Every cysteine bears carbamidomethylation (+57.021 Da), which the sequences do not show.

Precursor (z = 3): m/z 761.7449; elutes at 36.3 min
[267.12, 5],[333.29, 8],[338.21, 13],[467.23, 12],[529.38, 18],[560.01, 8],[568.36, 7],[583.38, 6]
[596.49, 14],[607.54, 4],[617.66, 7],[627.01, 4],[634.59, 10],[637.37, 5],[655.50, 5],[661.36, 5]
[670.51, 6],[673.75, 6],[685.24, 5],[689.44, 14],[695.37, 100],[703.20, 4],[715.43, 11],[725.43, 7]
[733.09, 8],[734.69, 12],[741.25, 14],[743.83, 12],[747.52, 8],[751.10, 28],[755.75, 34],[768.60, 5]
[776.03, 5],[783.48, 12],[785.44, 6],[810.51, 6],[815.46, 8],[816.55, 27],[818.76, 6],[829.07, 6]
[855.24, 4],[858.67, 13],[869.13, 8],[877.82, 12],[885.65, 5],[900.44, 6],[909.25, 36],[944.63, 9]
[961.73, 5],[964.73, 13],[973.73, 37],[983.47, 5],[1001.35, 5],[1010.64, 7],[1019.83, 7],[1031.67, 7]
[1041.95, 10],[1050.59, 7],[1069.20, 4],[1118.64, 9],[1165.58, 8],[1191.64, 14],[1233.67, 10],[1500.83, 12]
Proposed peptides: {"SLHETSKPAVDSSKTSVPVSVK": "99%"}
Chemical formula: C98H167N27O35
Monoisotopic mass: 2282.2118 Da
Share of listed intensity explained: 75%
Bonds covered: 17 of 21
Protein: Ankyrin-3 isoform X1 (ANK3, A0ABM5G0R0)
Organism: Pogona vitticeps
Peak identities: 333.29 is y3, 338.21 is b3, 467.23 is b4, 529.38 is y5, 560.01 is y11++, 568.36 is b5, 583.38 is b11++, 627.01 is b12++, 637.37 is b6-H2O, 661.36 is b13-H2O++, 670.51 is b13++, 695.37 is y20+++, 715.43 is y7, 725.43 is b14-H2O++, 733.09 is y21+++, 734.69 is b14++, 751.10 is y15++, 755.75 is parent-H2O+++, 776.03 is b15-H2O++, 783.48 is b7, 815.46 is y16++, 816.55 is y8, 858.67 is y17++, 869.13 is b17-H2O++, 877.82 is b17++, 909.25 is y18++, 944.63 is y9, 964.73 is y19-H2O++, 973.73 is y19++, 1010.64 is b20-H2O++, 1019.83 is b20++, 1031.67 is y10, 1041.95 is y20++, 1050.59 is b10, 1069.20 is b21++, 1118.64 is y11, 1165.58 is b11, 1233.67 is y12, 1500.83 is y15

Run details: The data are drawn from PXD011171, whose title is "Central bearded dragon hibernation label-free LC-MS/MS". The sample was sourced from Pogona vitticeps. Enzyme used for proteolysis: trypsin. The experiment used Orbitrap Fusion Lumos as its mass spectrometer. The fragment scans are low resolution (about ±0.5 m/z).